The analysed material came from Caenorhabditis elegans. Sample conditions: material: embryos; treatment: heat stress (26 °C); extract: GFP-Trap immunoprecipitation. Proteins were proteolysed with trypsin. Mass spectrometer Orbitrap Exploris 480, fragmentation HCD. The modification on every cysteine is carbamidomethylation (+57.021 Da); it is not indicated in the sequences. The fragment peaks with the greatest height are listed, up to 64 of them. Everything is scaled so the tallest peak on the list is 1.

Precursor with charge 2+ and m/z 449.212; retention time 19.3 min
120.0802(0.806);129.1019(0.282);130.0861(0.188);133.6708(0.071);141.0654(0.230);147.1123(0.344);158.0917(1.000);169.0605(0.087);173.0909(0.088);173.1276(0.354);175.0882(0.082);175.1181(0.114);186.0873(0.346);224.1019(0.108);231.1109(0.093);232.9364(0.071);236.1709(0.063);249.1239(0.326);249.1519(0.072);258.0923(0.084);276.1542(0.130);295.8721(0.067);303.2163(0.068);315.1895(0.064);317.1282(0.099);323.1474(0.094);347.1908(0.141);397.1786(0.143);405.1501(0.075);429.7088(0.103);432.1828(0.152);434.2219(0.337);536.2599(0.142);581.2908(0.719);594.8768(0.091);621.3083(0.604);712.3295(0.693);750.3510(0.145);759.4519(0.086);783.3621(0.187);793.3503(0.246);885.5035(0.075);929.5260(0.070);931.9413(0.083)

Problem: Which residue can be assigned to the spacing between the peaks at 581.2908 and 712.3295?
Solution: The gap equals 131.0387 and corresponds to methionine (M), which has a residue mass of 131.0405.

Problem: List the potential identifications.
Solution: NAMFSAEK - confident

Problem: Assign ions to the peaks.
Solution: a2+ = 158.0917, immonium F = 120.0802, y5+ = 581.2908, y6+ = 712.3295, b2+ = 186.0873, y1+ = 147.1123, y4+ = 434.2219, y1-H2O+ = 129.1019, y1-NH3+ = 130.0861, y7+ = 783.3621, y3+ = 347.1908, y2+ = 276.1542, b3+ = 317.1282, b2-NH3+ = 169.0605